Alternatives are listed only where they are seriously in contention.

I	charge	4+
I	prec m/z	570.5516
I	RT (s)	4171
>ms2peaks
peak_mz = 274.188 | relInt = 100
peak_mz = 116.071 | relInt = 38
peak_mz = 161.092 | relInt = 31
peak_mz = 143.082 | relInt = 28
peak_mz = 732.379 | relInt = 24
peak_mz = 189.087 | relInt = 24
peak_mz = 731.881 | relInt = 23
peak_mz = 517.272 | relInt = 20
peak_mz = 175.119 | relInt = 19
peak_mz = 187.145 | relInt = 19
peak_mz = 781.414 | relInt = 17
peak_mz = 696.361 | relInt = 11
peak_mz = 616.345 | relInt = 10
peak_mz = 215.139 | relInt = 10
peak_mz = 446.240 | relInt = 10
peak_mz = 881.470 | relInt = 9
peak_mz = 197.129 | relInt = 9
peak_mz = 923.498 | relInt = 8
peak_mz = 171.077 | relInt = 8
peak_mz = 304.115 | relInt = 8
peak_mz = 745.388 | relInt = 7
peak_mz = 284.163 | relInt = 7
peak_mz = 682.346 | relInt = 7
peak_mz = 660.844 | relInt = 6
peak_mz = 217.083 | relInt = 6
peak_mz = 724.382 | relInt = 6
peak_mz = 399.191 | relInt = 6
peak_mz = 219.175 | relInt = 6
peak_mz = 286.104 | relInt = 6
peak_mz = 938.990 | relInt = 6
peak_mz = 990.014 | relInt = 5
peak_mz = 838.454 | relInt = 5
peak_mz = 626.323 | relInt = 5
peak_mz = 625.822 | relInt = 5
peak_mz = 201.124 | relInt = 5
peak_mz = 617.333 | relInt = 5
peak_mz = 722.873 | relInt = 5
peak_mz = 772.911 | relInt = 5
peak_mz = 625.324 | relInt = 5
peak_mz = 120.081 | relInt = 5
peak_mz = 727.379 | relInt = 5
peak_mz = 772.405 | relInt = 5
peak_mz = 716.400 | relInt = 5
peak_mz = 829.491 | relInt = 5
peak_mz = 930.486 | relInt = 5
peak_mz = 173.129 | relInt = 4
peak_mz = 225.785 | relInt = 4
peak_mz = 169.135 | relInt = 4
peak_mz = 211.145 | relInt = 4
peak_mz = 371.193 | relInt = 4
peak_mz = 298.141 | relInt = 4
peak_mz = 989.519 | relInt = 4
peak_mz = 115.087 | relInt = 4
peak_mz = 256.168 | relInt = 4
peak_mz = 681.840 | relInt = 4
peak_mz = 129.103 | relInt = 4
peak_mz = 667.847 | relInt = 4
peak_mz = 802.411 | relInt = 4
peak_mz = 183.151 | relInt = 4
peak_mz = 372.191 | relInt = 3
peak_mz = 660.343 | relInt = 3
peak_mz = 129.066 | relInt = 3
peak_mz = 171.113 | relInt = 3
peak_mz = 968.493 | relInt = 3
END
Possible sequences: {"STLTDSLVAAAGIIAQEVAGDVR, carrying a sodium ion in place of a proton (+21.982 Da) at an undetermined site": 0.90}
Peak assignments: 115.087 is internal AA-28, 129.066 is internal AG, 143.082 is internal AA, 161.092 is a_2, 171.077 is b_2-18, 171.113 is internal VA, 173.129 is internal SL-28, 175.119 is y_1, 187.145 is internal TL-28, 189.087 is b_2, 197.129 is internal TL-18, 201.124 is internal SL, 215.139 is internal TL, 217.083 is internal TD, 274.188 is y_2, 284.163 is b_3-18, 286.104 is internal TDS-18, 304.115 is internal TDS, 372.191 is y_3-17, 446.240 is y_4, 517.272 is y_5, 616.345 is y_6, 625.324 is y_12^2, 625.822 is y_12^2 13C, 626.323 is y_12^2 13C2, 660.844 is y_13^2, 696.361 is y_14^2, 722.873 is y_15-18^2, 731.881 is y_15^2, 732.379 is y_15^2 13C, 772.405 is y_16-18^2, 772.911 is y_16-17^2, 781.414 is y_16^2, 881.470 is y_18^2, 930.486 is y_19-17^2, 938.990 is y_19^2, 989.519 is y_20^2, 990.014 is y_20^2 13C

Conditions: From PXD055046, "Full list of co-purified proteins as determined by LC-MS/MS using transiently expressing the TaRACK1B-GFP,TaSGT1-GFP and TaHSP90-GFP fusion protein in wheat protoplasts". Sample organism: Triticum aestivum. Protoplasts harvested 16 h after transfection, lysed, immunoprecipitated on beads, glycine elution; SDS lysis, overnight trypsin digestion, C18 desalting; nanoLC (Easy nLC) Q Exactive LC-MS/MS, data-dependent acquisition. The sample: material: protoplasts; genotype: transient expression of TaSGT1-GFP; treatment: bait TaSGT1-GFP; time: 16 h after transfection; extract: immunoprecipitation eluate. Enzymatic digestion was performed using trypsin. Precursor fragmentation: HCD.